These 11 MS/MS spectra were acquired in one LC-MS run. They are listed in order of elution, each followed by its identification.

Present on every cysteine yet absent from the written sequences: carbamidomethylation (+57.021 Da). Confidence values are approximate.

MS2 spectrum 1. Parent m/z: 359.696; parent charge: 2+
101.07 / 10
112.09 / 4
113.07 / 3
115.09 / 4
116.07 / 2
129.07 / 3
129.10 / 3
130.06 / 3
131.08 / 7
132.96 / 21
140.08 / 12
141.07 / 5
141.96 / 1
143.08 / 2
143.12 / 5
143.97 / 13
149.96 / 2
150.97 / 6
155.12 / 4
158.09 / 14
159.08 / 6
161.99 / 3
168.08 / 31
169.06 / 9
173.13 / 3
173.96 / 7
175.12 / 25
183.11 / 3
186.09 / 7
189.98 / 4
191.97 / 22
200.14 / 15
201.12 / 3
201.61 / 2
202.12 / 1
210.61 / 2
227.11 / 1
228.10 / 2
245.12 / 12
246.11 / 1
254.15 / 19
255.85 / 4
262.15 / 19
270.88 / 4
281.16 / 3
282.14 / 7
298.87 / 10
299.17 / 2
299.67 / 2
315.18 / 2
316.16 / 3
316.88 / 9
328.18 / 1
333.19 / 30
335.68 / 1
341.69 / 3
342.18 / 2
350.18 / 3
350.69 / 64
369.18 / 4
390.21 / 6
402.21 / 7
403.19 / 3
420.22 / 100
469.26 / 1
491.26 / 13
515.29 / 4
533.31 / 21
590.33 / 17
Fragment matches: 175.12 -> y1+ +R | 262.15 -> y2+ +S | 333.19 -> y3+ +A | 420.22 -> y4+ +S | 210.61 -> y4++ | 533.31 -> y5+ +I | 590.33 -> y6+ +G | 186.09 -> b2+ +QG | 299.17 -> b3+ +I | 245.12 -> y2-NH3+ | 315.18 -> y3-H2O+ | 316.16 -> y3-NH3+ | 402.21 -> y4-H2O+ | 403.19 -> y4-NH3+ | 201.61 -> y4-H2O++ | 515.29 -> y5-H2O+ | 168.08 -> b2-H2O+ | 169.06 -> b2-NH3+ | 281.16 -> b3-H2O+ | 282.14 -> b3-NH3+ | 369.18 -> b4-NH3+ | 101.07 -> a1+ | 158.09 -> a2+ | 350.69 -> parent-H2O++ | 131.08 -> internal-SA-CO | 141.07 -> internal-SA-H2O | 159.08 -> internal-SA | 173.13 -> internal-IS-CO | 183.11 -> internal-IS-H2O | 201.12 -> internal-IS | 228.10 -> internal-SAS-H2O | 246.11 -> internal-SAS | 112.09 -> immonium R-NH3
Interpretation: QGISASR
Certainty: confident
Alternatives: -

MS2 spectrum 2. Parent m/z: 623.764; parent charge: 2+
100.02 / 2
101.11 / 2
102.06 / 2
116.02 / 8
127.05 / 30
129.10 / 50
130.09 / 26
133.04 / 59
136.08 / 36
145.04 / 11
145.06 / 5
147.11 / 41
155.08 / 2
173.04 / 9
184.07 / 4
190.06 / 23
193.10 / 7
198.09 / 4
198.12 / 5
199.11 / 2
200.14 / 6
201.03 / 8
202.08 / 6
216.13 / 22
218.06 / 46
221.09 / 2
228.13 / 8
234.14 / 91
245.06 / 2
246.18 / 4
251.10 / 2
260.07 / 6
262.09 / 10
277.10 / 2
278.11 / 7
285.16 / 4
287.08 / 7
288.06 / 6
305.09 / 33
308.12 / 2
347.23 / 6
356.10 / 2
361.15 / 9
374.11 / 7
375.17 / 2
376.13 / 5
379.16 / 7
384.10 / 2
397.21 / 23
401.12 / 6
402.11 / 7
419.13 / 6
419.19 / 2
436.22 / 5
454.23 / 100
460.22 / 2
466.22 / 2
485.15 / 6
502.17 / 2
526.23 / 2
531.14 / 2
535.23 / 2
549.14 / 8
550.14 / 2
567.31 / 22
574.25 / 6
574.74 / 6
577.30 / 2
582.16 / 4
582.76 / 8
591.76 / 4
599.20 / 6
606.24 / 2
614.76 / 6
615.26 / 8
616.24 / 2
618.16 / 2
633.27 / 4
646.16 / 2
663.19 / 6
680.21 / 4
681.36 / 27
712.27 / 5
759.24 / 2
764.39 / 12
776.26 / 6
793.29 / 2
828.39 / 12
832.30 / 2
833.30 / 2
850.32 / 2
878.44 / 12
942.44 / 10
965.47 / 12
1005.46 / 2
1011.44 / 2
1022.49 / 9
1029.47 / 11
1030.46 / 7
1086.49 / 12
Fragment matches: 147.11 -> y1+ +K | 234.14 -> y2+ +S | 397.21 -> y3+ +Y | 454.23 -> y4+ +G | 567.31 -> y5+ +I | 681.36 -> y6+ +N | 828.39 -> y7+ +M(ox) | 942.44 -> y8+ +N | 1029.47 -> y9+ +S | 1086.49 -> y10+ +G | 218.06 -> b2+ +CG | 305.09 -> b3+ +S | 419.13 -> b4+ +N | 680.21 -> b6+ +M(ox)N | 793.29 -> b7+ +I | 850.32 -> b8+ +G | 129.10 -> y1-H2O+ | 130.09 -> y1-NH3+ | 216.13 -> y2-H2O+ | 436.22 -> y4-H2O+ | 764.39 -> y7-CH4SO+ | 878.44 -> y8-CH4SO+ | 965.47 -> y9-CH4SO+ | 1022.49 -> y10-CH4SO+ | 535.23 -> y10-NH3++ | 287.08 -> b3-H2O+ | 401.12 -> b4-H2O+ | 402.11 -> b4-NH3+ | 502.17 -> b5-CH4SO+ | 549.14 -> b5-NH3+ | 663.19 -> b6-NH3+ | 776.26 -> b7-NH3+ | 832.30 -> b8-H2O+ | 133.04 -> a1+ | 190.06 -> a2+ | 277.10 -> a3+ | 614.76 -> parent-H2O++ | 127.05 -> internal-GS-H2O | 145.06 -> internal-GS | 184.07 -> internal-SN-H2O | 193.10 -> internal-GY-CO | 200.14 -> internal-NI-CO | 202.08 -> internal-SN | 221.09 -> internal-GY | 228.13 -> internal-NI | 251.10 -> internal-YS | 262.09 -> internal-NM(ox) | 285.16 -> internal-NIG | 308.12 -> internal-GYS | 375.17 -> internal-M(ox)NI | 376.13 -> internal-NM(ox)N | 101.11 -> immonium K | 136.08 -> immonium Y | 615.26 -> parent-H2O++ iso1
Interpretation: CGSNM(ox)NIGYSK
Certainty: confident
Alternatives: -

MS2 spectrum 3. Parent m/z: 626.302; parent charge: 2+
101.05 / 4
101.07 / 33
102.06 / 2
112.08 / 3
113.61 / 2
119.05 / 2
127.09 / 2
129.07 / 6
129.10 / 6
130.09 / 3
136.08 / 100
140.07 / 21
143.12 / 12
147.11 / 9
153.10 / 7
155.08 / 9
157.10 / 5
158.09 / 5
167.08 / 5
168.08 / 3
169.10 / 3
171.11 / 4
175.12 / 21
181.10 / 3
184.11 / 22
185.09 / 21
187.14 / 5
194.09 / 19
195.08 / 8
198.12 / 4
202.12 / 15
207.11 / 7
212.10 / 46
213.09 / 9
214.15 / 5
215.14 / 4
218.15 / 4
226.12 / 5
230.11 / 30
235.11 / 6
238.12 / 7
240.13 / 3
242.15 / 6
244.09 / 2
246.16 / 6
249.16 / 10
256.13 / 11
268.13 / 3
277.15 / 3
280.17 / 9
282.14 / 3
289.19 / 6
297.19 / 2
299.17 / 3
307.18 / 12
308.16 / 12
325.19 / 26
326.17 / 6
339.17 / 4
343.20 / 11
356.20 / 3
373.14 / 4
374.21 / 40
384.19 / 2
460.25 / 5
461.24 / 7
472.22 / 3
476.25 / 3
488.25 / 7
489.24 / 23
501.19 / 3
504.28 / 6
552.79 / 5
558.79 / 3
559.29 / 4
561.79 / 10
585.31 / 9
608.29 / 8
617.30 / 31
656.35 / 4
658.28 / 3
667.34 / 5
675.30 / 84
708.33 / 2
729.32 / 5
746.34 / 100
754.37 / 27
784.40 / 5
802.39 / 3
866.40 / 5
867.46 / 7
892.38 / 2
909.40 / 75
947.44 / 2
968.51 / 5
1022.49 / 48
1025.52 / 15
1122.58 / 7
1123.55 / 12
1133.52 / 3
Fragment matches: 175.12 -> y1+ +R | 246.16 -> y2+ +A | 374.21 -> y3+ +Q | 489.24 -> y4+ +D | 675.30 -> y6+ +GE | 746.34 -> y7+ +A | 909.40 -> y8+ +Y | 1022.49 -> y9+ +L | 230.11 -> b2+ +QT | 343.20 -> b3+ +L | 158.09 -> y1-NH3+ | 356.20 -> y3-H2O+ | 472.22 -> y4-NH3+ | 658.28 -> y6-NH3+ | 892.38 -> y8-NH3+ | 212.10 -> b2-H2O+ | 213.09 -> b2-NH3+ | 325.19 -> b3-H2O+ | 488.25 -> b4-H2O+ | 559.29 -> b5-H2O+ | 101.07 -> a1+ | 202.12 -> a2+ | 617.30 -> parent-H2O++ | 129.07 -> internal-AG | 187.14 -> internal-TL-CO | 207.11 -> internal-YA-CO | 215.14 -> internal-TL | 235.11 -> internal-YA | 244.09 -> internal-DQ | 249.16 -> internal-LY-CO | 277.15 -> internal-LY | 373.14 -> internal-EDQ | 102.06 -> immonium E | 136.08 -> immonium Y
Interpretation: QTLYAGEDQAR
Certainty: confident
Alternatives: -

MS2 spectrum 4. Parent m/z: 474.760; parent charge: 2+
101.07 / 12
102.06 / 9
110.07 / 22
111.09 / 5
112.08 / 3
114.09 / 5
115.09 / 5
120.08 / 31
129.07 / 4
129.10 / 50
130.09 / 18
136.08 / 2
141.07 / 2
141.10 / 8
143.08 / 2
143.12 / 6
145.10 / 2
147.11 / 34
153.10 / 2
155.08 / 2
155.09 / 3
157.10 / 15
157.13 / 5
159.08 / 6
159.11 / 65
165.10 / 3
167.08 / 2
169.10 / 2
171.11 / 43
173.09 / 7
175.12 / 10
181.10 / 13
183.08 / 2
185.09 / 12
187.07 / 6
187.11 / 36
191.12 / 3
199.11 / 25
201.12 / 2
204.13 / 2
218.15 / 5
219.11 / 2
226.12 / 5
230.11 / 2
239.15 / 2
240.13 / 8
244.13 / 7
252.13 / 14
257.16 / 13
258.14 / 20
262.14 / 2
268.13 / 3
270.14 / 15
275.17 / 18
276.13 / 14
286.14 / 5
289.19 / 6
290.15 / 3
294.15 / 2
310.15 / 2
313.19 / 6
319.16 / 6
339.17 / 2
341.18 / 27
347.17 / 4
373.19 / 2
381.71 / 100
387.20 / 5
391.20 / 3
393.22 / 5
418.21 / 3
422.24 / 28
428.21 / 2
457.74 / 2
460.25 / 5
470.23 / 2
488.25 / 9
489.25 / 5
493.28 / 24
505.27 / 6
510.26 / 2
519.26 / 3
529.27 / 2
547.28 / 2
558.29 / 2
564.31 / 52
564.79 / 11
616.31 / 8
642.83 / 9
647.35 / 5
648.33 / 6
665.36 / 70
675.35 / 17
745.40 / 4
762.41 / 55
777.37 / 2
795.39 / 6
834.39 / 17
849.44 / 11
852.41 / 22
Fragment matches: 147.11 -> y1+ +K | 275.17 -> y2+ +Q | 422.24 -> y3+ +F | 493.28 -> y4+ +A | 564.31 -> y5+ +A | 665.36 -> y6+ +T | 762.41 -> y7+ +P | 381.71 -> y7++ | 849.44 -> y8+ +S | 187.11 -> b2+ +VS | 129.10 -> y1-H2O+ | 130.09 -> y1-NH3+ | 257.16 -> y2-H2O+ | 258.14 -> y2-NH3+ | 547.28 -> y5-NH3+ | 647.35 -> y6-H2O+ | 648.33 -> y6-NH3+ | 169.10 -> b2-H2O+ | 159.11 -> a2+ | 115.09 -> internal-AA-CO | 143.08 -> internal-AA | 145.10 -> internal-TA-CO | 155.08 -> internal-TA-H2O | 157.10 -> internal-SP-CO | 167.08 -> internal-SP-H2O | 171.11 -> internal-PT-CO | 173.09 -> internal-TA | 181.10 -> internal-PT-H2O | 185.09 -> internal-SP | 191.12 -> internal-AF-CO | 199.11 -> internal-PT | 219.11 -> internal-AF | 226.12 -> internal-TAA-H2O | 244.13 -> internal-TAA | 252.13 -> internal-PTA-H2O | 268.13 -> internal-SPT-H2O | 270.14 -> internal-PTA | 276.13 -> internal-FQ | 286.14 -> internal-SPT | 290.15 -> internal-AAF | 341.18 -> internal-PTAA | 347.17 -> internal-AFQ | 391.20 -> internal-TAAF | 616.31 -> internal-PTAAFQ | 101.07 -> immonium Q | 120.08 -> immonium F
Interpretation: VSPTAAFQK
Certainty: confident
Alternatives: -

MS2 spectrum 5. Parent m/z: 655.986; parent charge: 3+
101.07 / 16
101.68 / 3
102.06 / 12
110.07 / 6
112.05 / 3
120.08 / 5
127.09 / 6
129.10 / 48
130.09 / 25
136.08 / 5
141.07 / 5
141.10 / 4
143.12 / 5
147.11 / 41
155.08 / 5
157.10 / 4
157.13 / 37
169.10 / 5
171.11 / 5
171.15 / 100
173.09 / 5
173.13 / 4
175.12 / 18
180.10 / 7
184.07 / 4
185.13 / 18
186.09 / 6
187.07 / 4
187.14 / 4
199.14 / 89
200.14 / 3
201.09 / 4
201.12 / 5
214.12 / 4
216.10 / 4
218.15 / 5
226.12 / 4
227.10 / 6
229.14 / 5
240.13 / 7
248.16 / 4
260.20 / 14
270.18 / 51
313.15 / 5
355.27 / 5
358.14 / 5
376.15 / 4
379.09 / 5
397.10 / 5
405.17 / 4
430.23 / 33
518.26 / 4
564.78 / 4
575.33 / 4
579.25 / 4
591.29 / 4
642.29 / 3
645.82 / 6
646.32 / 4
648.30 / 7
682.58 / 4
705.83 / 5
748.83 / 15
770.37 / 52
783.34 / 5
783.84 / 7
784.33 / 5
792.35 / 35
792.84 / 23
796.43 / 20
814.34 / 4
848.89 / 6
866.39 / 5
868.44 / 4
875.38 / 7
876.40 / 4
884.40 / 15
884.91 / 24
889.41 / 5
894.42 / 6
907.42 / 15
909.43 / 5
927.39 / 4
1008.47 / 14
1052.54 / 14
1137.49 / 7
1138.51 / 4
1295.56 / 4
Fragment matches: 147.11 -> y1+ +K | 430.23 -> y4+ +GPE | 770.37 -> y7+ +PQD | 907.42 -> y8+ +H | 1008.47 -> y9+ +T | 1295.56 -> y12+ +SAE | 648.30 -> y12++ | 748.83 -> y14++ +SN | 792.35 -> y15++ +S | 848.89 -> y16++ +I | 884.40 -> y17++ +A | 199.14 -> b2+ +VV | 270.18 -> b3+ +A | 129.10 -> y1-H2O+ | 130.09 -> y1-NH3+ | 889.41 -> y8-H2O+ | 783.34 -> y15-H2O++ | 783.84 -> y15-NH3++ | 171.15 -> a2+ | 127.09 -> internal-GP-CO | 143.12 -> internal-VA-CO | 155.08 -> internal-GP | 157.13 -> internal-AI-CO | 171.11 -> internal-VA | 173.09 -> internal-AE-CO | 173.13 -> internal-IS-CO | 185.13 -> internal-AI | 201.09 -> internal-AE | 201.12 -> internal-IS | 226.12 -> internal-PQ | 227.10 -> internal-PE | 101.07 -> immonium Q | 102.06 -> immonium E | 110.07 -> immonium H | 884.91 -> y17++ iso1
Interpretation: VVAISSNSAETHPQDGPEK
Certainty: confident
Alternatives: -

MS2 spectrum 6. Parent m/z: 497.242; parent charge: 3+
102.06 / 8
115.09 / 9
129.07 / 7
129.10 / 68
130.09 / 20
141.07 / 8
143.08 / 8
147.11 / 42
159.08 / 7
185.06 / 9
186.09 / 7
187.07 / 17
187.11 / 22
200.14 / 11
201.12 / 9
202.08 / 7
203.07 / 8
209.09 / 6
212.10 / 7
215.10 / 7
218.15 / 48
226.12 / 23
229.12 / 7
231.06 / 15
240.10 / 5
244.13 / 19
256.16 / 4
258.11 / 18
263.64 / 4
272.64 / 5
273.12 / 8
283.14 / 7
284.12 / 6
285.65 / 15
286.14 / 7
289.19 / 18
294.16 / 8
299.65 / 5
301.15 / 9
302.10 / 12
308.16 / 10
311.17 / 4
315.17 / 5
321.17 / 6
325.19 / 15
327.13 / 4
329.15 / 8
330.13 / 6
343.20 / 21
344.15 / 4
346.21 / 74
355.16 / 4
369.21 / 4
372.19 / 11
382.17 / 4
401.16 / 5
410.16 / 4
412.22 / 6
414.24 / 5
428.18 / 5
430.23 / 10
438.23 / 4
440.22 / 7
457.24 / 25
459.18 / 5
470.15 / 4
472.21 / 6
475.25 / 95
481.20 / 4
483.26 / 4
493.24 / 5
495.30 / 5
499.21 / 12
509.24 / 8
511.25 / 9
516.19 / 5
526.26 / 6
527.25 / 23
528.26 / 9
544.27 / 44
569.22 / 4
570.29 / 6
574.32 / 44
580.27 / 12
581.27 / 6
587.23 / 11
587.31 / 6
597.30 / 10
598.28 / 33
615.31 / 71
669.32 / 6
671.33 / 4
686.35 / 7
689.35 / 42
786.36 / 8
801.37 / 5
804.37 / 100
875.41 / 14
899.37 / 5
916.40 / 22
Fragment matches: 147.11 -> y1+ +K | 218.15 -> y2+ +A | 289.19 -> y3+ +A | 346.21 -> y4+ +G | 475.25 -> y5+ +E | 574.32 -> y6+ +V | 689.35 -> y7+ +D | 804.37 -> y8+ +D | 875.41 -> y9+ +A | 244.13 -> b2+ +DK | 343.20 -> b3+ +V | 430.23 -> b4+ +S | 544.27 -> b5+ +N | 272.64 -> b5++ | 615.31 -> b6+ +A | 308.16 -> b6++ | 686.35 -> b7+ +A | 801.37 -> b8+ +D | 916.40 -> b9+ +D | 129.10 -> y1-H2O+ | 130.09 -> y1-NH3+ | 200.14 -> y2-H2O+ | 201.12 -> y2-NH3+ | 457.24 -> y5-H2O+ | 671.33 -> y7-H2O+ | 786.36 -> y8-H2O+ | 226.12 -> b2-H2O+ | 325.19 -> b3-H2O+ | 526.26 -> b5-H2O+ | 527.25 -> b5-NH3+ | 263.64 -> b5-H2O++ | 597.30 -> b6-H2O+ | 598.28 -> b6-NH3+ | 299.65 -> b6-NH3++ | 669.32 -> b7-NH3+ | 899.37 -> b9-NH3+ | 587.31 -> a6+ | 115.09 -> internal-AA-CO | 129.07 -> internal-GA | 143.08 -> internal-AA | 159.08 -> internal-AD-CO | 186.09 -> internal-NA | 187.07 -> internal-AD | 187.11 -> internal-VS | 202.08 -> internal-SN | 203.07 -> internal-DD-CO | 215.10 -> internal-DV | 229.12 -> internal-VE | 231.06 -> internal-DD | 258.11 -> internal-AAD | 273.12 -> internal-SNA | 283.14 -> internal-VSN-H2O | 286.14 -> internal-VEG | 301.15 -> internal-VSN | 302.10 -> internal-ADD | 329.15 -> internal-EGAA | 330.13 -> internal-DDV | 372.19 -> internal-VSNA | 401.16 -> internal-ADDV | 102.06 -> immonium E
Interpretation: DKVSNAADDVEGAAK
Certainty: confident
Alternatives: -

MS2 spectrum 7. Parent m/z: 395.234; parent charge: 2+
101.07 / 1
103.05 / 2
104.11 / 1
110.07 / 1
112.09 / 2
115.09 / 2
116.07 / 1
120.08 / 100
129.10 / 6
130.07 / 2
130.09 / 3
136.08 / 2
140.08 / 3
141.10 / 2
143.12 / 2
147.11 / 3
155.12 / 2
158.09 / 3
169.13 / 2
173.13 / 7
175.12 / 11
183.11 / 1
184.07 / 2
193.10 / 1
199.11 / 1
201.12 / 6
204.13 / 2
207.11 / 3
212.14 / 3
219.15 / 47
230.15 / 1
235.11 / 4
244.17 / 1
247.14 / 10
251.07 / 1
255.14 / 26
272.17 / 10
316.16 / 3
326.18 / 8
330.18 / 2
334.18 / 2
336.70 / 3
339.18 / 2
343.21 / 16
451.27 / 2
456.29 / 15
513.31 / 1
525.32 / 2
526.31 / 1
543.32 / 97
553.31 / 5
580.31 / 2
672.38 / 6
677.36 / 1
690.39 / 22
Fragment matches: 175.12 -> y1+ +R | 272.17 -> y2+ +P | 343.21 -> y3+ +A | 456.29 -> y4+ +I | 543.32 -> y5+ +S | 690.39 -> y6+ +F | 247.14 -> b2+ +VF | 334.18 -> b3+ +S | 158.09 -> y1-NH3+ | 255.14 -> y2-NH3+ | 326.18 -> y3-NH3+ | 525.32 -> y5-H2O+ | 672.38 -> y6-H2O+ | 336.70 -> y6-H2O++ | 316.16 -> b3-H2O+ | 219.15 -> a2+ | 173.13 -> internal-SI-CO | 183.11 -> internal-SI-H2O | 201.12 -> internal-SI | 207.11 -> internal-FS-CO | 235.11 -> internal-FS | 112.09 -> immonium R-NH3 | 120.08 -> immonium F
Interpretation: VFSIAPR
Certainty: confident
Alternatives: -

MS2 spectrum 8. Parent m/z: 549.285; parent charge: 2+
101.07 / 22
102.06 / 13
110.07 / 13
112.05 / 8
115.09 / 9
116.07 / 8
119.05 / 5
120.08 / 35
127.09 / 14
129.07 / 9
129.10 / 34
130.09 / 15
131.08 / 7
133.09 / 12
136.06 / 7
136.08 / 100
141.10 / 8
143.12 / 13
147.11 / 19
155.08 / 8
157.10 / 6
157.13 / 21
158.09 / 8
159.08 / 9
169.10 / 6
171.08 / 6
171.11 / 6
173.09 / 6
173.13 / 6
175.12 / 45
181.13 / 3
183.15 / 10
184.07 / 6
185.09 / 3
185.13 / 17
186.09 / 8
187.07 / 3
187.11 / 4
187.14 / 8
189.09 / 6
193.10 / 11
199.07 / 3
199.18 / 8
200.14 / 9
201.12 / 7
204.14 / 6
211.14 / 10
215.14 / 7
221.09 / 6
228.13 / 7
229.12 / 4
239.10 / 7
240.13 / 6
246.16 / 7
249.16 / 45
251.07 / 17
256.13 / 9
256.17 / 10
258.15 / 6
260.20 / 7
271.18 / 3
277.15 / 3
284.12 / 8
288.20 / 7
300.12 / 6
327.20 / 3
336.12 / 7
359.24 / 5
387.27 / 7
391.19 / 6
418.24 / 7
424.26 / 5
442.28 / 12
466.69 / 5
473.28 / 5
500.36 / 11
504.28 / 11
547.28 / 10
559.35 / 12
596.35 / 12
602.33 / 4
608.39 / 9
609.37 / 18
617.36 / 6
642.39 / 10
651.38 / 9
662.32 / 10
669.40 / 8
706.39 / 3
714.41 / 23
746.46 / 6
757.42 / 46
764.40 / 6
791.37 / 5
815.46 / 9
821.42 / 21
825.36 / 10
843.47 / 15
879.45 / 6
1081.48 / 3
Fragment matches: 175.12 -> y1+ +R | 246.16 -> y2+ +A | 359.24 -> y3+ +L | 559.35 -> y5+ +SI | 706.39 -> y6+ +M(ox) | 821.42 -> y7+ +D | 277.15 -> b2+ +YI | 158.09 -> y1-NH3+ | 271.18 -> y5-H2O++ | 642.39 -> y6-CH4SO+ | 757.42 -> y7-CH4SO+ | 249.16 -> a2+ | 136.08 -> immonium Y
Interpretation: YIDM(ox)SILAR
Certainty: confident
Alternatives: -

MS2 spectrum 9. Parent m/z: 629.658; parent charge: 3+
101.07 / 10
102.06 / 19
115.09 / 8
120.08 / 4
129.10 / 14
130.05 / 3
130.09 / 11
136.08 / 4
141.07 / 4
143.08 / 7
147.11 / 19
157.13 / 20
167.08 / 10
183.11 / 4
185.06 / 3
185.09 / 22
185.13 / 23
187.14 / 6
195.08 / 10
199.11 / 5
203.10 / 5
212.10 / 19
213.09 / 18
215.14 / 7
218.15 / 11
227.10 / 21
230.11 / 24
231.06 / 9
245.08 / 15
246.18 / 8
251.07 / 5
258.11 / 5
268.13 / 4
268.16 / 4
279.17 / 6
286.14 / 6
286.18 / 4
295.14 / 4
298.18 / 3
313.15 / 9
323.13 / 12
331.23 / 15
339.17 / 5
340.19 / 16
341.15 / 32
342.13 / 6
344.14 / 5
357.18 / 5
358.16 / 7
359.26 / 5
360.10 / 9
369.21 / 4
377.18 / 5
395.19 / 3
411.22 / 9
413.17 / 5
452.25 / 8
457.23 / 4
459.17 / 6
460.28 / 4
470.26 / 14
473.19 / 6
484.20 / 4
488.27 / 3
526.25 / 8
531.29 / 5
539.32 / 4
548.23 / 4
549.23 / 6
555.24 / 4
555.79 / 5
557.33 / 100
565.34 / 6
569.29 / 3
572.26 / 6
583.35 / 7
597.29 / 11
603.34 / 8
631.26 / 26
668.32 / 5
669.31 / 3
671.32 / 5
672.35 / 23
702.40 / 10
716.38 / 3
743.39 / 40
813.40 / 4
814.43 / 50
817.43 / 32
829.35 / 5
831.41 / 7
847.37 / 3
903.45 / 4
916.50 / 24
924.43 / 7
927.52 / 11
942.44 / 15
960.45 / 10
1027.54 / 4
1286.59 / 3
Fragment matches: 147.11 -> y1+ +K | 218.15 -> y2+ +A | 331.23 -> y3+ +L | 460.28 -> y4+ +E | 557.33 -> y5+ +P | 279.17 -> y5++ | 672.35 -> y6+ +D | 743.39 -> y7+ +A | 814.43 -> y8+ +A | 927.52 -> y9+ +L | 185.13 -> b2+ +IA | 286.18 -> b3+ +T | 488.27 -> b5+ +TT | 716.38 -> b7+ +ID | 831.41 -> b8+ +D | 960.45 -> b9+ +E | 129.10 -> y1-H2O+ | 130.09 -> y1-NH3+ | 539.32 -> y5-H2O+ | 369.21 -> b4-H2O+ | 470.26 -> b5-H2O+ | 583.35 -> b6-H2O+ | 813.40 -> b8-H2O+ | 942.44 -> b9-H2O+ | 157.13 -> a2+ | 258.11 -> internal-AAD | 340.19 -> internal-PEL | 342.13 -> internal-DPE | 344.14 -> internal-IDD | 358.16 -> internal-DEL | 360.10 -> internal-DDE | 411.22 -> internal-PELA | 413.17 -> internal-ADPE | 473.19 -> internal-IDDE | 102.06 -> immonium E
Interpretation: IATTTIDDELAADPELAK
Certainty: confident
Alternatives: -

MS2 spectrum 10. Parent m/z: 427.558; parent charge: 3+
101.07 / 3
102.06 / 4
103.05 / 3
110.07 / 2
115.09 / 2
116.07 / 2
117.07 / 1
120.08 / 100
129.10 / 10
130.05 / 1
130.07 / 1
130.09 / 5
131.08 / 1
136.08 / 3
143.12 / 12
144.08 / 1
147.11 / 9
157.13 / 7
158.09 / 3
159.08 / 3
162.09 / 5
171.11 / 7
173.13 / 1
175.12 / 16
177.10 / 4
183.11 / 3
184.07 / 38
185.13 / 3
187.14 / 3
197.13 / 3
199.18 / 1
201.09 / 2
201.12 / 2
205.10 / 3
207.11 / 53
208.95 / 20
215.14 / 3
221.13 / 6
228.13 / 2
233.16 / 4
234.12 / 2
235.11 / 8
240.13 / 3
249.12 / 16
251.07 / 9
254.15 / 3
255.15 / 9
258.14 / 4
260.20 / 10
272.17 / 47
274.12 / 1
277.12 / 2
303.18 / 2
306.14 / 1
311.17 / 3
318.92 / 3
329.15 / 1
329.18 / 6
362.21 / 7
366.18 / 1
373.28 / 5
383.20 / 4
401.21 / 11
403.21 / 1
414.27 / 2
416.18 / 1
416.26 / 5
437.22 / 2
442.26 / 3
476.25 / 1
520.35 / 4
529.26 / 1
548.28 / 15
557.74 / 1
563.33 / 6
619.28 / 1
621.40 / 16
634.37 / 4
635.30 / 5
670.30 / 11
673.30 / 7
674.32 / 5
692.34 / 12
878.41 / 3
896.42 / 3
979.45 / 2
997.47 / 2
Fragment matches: 175.12 -> y1+ +R | 272.17 -> y2+ +P | 401.21 -> y3+ +E | 548.28 -> y4+ +F | 635.30 -> y5+ +S | 692.34 -> y6+ +G | 896.42 -> y8+ +GF | 997.47 -> y9+ +T | 171.11 -> b2+ +VA | 442.26 -> b5+ +ITG | 158.09 -> y1-NH3+ | 255.15 -> y2-NH3+ | 383.20 -> y3-H2O+ | 674.32 -> y6-H2O+ | 878.41 -> y8-H2O+ | 979.45 -> y9-H2O+ | 143.12 -> a2+ | 414.27 -> a5+ | 131.08 -> internal-TG-CO | 157.13 -> internal-AI-CO | 159.08 -> internal-TG | 177.10 -> internal-GF-CO | 185.13 -> internal-AI | 187.14 -> internal-IT-CO | 197.13 -> internal-IT-H2O | 205.10 -> internal-GF | 207.11 -> internal-SF-CO | 215.14 -> internal-IT | 235.11 -> internal-SF | 249.12 -> internal-FE-CO | 277.12 -> internal-FE | 306.14 -> internal-TGF | 102.06 -> immonium E | 120.08 -> immonium F
Interpretation: VAITGFGSFEPR
Certainty: confident
Alternatives: -

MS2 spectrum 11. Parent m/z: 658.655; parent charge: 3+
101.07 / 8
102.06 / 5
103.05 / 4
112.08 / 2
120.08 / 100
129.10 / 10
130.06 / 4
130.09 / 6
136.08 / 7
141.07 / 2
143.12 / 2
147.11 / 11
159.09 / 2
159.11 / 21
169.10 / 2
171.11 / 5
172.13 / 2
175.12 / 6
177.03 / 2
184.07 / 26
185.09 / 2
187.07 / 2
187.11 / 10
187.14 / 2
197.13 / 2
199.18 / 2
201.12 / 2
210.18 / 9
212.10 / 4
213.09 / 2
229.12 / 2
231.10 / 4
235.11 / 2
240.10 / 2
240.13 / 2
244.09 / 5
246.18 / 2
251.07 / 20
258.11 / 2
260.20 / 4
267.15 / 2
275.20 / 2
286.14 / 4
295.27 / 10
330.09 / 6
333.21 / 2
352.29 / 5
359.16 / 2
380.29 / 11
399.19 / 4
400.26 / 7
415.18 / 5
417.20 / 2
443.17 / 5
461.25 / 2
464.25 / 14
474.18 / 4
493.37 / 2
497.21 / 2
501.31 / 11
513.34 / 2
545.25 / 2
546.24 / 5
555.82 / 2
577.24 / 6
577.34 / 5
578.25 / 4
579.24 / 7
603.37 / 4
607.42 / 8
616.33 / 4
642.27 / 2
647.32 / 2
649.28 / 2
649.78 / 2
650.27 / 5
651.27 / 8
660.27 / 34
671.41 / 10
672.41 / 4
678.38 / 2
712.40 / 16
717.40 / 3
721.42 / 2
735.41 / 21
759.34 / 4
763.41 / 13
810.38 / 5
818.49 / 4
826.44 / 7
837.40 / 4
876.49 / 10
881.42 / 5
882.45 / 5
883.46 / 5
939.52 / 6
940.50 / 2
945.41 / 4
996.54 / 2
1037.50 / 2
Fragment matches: 147.11 -> y1+ +K | 260.20 -> y2+ +I | 464.25 -> y4+ +GM(ox) | 577.34 -> y5+ +I | 678.38 -> y6+ +T | 735.41 -> y7+ +G | 187.11 -> b2+ +SV | 417.20 -> b4+ +TE | 545.25 -> b5+ +Q | 660.27 -> b6+ +D | 759.34 -> b7+ +V | 945.41 -> b9+ +AD | 129.10 -> y1-H2O+ | 130.09 -> y1-NH3+ | 400.26 -> y4-CH4SO+ | 513.34 -> y5-CH4SO+ | 717.40 -> y7-H2O+ | 169.10 -> b2-H2O+ | 399.19 -> b4-H2O+ | 642.27 -> b6-H2O+ | 159.11 -> a2+ | 286.14 -> internal-DVA | 359.16 -> internal-TEQ | 474.18 -> internal-TEQD | 101.07 -> immonium Q | 102.06 -> immonium E | 120.08 -> immonium F
Interpretation: SVTEQDVADFFGTIGM(ox)IK
Certainty: confident
Alternatives: -

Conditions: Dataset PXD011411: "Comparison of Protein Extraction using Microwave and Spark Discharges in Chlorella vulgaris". The sample originates from Chlorella vulgaris. Recorded for this sample: material: whole cells; treatment: spark discharge; extract: pellet; time: directly processed. The protein sample was treated with trypsin for digestion. The peptide ions were fragmented by HCD; the mass spectrometer was Q Exactive.